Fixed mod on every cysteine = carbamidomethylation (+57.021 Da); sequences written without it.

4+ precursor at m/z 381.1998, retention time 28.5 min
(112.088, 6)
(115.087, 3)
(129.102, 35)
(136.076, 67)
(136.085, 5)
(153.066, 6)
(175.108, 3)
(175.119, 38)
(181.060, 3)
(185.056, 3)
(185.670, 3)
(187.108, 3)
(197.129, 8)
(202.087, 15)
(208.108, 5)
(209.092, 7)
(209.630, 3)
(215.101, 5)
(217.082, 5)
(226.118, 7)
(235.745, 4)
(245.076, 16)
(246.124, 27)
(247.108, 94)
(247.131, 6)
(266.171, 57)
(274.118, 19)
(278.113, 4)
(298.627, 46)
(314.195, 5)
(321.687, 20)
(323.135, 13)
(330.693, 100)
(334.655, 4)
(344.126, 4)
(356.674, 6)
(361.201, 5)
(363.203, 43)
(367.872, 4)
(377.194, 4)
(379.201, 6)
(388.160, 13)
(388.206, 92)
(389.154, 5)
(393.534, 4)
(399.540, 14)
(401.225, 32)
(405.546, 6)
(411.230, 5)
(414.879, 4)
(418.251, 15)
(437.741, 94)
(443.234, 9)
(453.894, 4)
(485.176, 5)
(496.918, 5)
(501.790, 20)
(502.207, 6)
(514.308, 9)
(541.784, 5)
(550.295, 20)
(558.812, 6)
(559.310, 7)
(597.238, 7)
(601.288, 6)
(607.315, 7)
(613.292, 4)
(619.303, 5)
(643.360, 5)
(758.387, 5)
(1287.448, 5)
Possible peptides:
1. QYNNKVDEISRR: 99%
Modified residues: none
Mass error: +0.4 ppm
Source protein: Cathepsin K (CTSK, P43235)
Position in protein: 36-47
Peaks accounted for:
175.119 → y1
418.251 → y3
209.630 → y3^2
266.171 → y4^2
330.693 → y5^2
388.206 → y6^2
437.741 → y7^2
501.790 → y8^2
558.812 → y9^2
314.195 → y2-NH3
401.225 → y3-NH3
514.308 → y4-NH3
321.687 → y5-H2O^2
379.201 → y6-H2O^2
550.295 → y9-NH3^2
607.315 → y10-NH3^2
274.118 → b2-H2O
388.160 → b3-H2O
502.207 → b4-H2O
187.108 → int(VD-CO)
215.101 → int(VD)
217.082 → int(DE-CO)
245.076 → int(DE)
278.113 → int(YN)
112.088 → immonium R-NH3
136.076 → immonium Y
559.310 → y9^2 iso1

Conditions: The material is from Homo sapiens. The proteins had been digested by trypsin. The method of fragmentation was HCD.